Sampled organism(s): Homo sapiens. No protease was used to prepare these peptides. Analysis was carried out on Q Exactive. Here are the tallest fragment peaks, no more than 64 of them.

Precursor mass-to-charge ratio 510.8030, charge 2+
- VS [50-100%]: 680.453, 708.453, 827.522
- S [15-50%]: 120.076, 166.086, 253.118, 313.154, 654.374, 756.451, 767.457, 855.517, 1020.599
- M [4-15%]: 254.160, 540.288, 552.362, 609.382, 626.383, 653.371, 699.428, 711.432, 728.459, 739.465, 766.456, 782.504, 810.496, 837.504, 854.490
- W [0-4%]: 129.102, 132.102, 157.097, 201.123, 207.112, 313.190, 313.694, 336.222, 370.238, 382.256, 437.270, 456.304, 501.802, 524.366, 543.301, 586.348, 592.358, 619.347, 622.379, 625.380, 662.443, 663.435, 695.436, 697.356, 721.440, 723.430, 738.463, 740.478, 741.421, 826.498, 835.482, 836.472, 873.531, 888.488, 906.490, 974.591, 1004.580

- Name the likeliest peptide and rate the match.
  1) RPKGLGVFF (almost certain, 99%)

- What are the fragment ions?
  {"166.09": "y1", "254.16": "b2", "313.15": "y2", "382.26": "b3", "501.80": "parent-H2O 2+", "524.37": "a5", "552.36": "b5", "592.36": "b6-NH3", "609.38": "b6", "680.45": "a7", "708.45": "b7", "827.52": "a8", "837.50": "b8-H2O", "855.52": "b8", "1020.60": "parent"}

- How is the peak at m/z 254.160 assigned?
  Identity of m/z 254.160: b2 - the first 2 residues (RP), charge 1+.

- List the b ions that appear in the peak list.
  b2, b3, b5, b6, b7 and b8.

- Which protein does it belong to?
  Intermembrane lipid transfer protein VPS13D (VPS13D, Q5THJ4), residues 3101 to 3109.

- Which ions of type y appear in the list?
  y1 and y2.